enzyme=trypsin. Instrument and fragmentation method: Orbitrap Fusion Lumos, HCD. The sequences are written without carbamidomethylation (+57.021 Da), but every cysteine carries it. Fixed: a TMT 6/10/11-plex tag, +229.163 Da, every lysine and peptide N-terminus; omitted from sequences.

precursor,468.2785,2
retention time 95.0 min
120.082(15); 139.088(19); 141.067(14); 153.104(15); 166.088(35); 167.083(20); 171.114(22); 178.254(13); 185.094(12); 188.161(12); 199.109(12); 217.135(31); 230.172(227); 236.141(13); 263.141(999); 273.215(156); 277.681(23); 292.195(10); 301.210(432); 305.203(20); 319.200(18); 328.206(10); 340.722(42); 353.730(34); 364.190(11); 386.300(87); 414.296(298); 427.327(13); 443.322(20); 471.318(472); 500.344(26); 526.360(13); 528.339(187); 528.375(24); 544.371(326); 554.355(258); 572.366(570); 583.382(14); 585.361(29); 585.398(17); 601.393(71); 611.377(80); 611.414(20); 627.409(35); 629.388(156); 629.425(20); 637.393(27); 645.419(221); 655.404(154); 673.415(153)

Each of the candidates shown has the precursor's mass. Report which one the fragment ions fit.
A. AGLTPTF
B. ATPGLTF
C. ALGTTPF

Best fit: C
The matched b and y ions number 5 for A, 2 for B and 8 for C.

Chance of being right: 0.98
Matched peaks: imm. F at 120.082; y1 at 166.088; int LG at 171.114; int TP at 199.109; tag ion at 230.172; y2 at 263.141; a1 at 273.215; b1 at 301.210; y3 at 364.190; a2 at 386.300; b2 at 414.296; a3 at 443.322; b3 at 471.318; a4 at 544.371; b4-H2O at 554.355; b4 at 572.366; a5 at 645.419; b5-H2O at 655.404; b5 at 673.415